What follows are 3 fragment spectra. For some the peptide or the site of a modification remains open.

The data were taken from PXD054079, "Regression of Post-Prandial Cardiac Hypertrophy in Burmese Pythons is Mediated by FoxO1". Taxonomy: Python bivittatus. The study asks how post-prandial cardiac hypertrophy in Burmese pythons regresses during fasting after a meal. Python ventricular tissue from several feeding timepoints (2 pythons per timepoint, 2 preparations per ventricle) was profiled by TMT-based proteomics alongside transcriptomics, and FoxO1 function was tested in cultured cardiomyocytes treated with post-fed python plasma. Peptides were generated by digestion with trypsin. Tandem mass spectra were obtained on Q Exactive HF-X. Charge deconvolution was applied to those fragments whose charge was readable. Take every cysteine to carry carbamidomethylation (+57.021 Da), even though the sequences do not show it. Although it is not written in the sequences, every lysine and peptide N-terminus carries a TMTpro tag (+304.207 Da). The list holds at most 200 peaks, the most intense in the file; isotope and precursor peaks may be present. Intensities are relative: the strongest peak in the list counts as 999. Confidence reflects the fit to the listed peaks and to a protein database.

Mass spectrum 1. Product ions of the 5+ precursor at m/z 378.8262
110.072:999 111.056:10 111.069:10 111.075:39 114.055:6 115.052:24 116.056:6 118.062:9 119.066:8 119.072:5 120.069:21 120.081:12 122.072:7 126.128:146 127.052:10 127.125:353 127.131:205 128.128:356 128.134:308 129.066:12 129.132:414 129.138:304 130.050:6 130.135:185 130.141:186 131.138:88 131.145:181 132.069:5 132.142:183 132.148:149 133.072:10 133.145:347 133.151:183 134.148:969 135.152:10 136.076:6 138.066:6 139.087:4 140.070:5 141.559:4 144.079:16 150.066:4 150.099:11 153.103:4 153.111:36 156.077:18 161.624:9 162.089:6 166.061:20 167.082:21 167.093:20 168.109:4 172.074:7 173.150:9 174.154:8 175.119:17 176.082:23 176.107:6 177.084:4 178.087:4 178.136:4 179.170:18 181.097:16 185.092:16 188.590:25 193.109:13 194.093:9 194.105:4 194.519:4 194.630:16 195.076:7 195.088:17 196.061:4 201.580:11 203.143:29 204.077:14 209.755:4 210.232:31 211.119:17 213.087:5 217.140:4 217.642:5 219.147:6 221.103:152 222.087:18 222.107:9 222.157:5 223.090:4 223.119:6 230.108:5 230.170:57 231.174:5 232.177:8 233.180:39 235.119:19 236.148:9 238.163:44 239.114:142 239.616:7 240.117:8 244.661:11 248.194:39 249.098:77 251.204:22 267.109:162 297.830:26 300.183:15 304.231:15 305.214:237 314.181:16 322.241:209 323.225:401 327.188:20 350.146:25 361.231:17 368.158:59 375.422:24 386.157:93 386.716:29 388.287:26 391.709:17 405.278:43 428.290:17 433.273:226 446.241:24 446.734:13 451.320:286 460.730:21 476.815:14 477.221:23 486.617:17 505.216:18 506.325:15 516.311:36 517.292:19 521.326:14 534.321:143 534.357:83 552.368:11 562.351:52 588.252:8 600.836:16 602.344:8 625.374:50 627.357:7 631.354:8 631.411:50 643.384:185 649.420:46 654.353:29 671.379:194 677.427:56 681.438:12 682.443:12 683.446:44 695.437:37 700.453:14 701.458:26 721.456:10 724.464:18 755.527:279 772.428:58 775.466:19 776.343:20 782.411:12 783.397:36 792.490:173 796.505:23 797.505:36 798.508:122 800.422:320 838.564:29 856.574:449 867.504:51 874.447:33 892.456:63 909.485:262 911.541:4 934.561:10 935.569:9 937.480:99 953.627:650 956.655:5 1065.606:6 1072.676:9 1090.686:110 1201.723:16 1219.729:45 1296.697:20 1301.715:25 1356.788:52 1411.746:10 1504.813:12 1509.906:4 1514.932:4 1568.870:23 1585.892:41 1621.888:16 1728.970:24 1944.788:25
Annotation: no assignments
Assignment: unidentified
Precursor neutral mass: 1889.095 Da

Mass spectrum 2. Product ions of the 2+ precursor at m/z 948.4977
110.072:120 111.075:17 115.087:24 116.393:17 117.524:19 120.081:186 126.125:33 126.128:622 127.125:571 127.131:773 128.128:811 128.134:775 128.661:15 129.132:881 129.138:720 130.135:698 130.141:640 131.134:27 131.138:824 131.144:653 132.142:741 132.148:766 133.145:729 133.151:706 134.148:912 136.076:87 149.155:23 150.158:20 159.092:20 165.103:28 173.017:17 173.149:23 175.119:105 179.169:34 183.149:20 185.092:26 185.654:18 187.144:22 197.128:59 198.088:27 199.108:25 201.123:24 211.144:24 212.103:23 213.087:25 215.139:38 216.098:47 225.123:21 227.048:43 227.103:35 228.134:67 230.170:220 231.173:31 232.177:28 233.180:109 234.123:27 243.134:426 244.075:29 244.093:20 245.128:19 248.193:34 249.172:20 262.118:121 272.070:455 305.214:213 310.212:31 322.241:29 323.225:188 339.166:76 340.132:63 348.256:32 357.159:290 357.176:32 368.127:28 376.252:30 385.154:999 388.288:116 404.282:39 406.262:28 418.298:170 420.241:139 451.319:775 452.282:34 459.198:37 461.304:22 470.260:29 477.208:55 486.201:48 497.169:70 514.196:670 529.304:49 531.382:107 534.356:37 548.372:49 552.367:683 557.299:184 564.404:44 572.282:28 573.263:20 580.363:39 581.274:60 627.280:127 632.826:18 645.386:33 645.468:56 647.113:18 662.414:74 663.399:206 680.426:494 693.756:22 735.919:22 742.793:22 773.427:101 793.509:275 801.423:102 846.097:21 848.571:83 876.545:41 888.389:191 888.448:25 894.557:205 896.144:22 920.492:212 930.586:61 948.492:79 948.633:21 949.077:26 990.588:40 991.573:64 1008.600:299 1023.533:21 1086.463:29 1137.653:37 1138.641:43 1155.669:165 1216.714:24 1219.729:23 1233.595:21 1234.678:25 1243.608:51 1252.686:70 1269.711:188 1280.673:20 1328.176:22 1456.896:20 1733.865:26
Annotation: no assignments
Assignment: no peptide assigned
Precursor neutral mass: 1894.981 Da

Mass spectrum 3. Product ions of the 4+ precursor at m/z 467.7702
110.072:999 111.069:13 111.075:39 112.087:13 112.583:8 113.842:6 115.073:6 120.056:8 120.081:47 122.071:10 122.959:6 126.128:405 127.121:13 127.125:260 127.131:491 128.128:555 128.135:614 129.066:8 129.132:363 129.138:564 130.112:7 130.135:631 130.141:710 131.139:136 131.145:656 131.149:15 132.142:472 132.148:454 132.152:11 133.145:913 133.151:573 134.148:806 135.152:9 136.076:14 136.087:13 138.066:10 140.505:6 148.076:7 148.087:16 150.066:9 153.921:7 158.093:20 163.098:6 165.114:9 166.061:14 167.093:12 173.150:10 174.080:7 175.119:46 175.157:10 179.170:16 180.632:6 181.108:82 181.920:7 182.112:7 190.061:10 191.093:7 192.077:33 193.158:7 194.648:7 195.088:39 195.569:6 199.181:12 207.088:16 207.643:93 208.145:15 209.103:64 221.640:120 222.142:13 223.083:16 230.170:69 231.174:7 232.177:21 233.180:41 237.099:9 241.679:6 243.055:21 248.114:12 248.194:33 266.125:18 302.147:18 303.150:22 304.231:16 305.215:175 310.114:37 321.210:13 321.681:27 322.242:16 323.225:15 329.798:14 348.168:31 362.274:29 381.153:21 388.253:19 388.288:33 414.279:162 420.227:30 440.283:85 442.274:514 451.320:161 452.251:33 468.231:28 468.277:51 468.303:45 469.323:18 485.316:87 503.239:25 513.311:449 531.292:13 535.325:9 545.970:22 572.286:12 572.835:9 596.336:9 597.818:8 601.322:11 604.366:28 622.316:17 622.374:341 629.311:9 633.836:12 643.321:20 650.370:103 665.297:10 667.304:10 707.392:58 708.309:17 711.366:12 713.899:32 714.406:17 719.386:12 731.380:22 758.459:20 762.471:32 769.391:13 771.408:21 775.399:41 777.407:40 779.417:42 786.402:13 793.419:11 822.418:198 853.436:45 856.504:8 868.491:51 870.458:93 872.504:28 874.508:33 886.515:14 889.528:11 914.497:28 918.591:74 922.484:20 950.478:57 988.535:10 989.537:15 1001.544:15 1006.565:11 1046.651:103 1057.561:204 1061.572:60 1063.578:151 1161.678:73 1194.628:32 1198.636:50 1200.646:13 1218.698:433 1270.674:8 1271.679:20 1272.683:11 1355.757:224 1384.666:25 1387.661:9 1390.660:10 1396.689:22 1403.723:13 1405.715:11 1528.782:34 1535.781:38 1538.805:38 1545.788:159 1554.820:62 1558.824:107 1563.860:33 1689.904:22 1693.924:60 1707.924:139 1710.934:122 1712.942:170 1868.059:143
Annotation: no assignments
Assignment: unknown
Precursor neutral mass: 1867.052 Da